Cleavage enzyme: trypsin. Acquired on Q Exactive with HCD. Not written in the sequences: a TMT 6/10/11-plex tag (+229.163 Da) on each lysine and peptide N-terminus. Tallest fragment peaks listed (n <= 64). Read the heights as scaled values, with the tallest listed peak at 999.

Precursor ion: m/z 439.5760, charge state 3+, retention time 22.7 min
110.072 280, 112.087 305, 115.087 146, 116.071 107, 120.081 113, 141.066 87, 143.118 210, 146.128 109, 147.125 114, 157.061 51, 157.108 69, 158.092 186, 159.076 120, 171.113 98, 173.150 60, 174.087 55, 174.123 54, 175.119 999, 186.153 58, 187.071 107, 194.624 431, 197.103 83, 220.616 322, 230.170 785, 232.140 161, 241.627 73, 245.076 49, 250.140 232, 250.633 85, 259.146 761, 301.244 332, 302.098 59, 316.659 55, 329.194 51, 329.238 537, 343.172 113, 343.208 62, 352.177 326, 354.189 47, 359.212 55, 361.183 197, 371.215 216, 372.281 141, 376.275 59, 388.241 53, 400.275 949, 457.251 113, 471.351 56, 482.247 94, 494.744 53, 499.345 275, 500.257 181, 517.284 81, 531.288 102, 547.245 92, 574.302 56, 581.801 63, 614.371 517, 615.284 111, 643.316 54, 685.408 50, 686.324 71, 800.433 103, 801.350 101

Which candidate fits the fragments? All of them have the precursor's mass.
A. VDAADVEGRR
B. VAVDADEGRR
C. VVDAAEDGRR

Option B: VAVDADEGRR. The b and y ions that match come to 8 for A, 14 for B and 9 for C.

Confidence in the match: 99%
Interpreted peaks:
  175.119 y1+
  400.275 b2+
  230.170 whole tag
  259.146 y4++
  329.238 b1+
  614.371 b4+
  194.624 y3++
  301.244 a1+
  352.177 y6++
  112.087 immonium R-NH3
  499.345 b3+
  250.140 y4-H2O++
  371.215 y3-NH3+
  143.118 internal-AV-CO
  158.092 y1-NH3+
  500.257 y4-NH3+
  372.281 a2+
  159.076 internal-DA-CO
  343.172 y6-H2O++
  615.284 y5-NH3+
  187.071 internal-DA
  800.433 b6+
  801.350 y7-NH3+
  171.113 internal-AV
  250.633 y4-NH3++
  517.284 y4+
  686.324 y6-NH3+
  157.108 y1-H2O+
  302.098 internal-DAD
  471.351 a3+
  316.659 y5++
  494.744 y9++
  388.241 y3+
  685.408 b5+
  245.076 internal-DE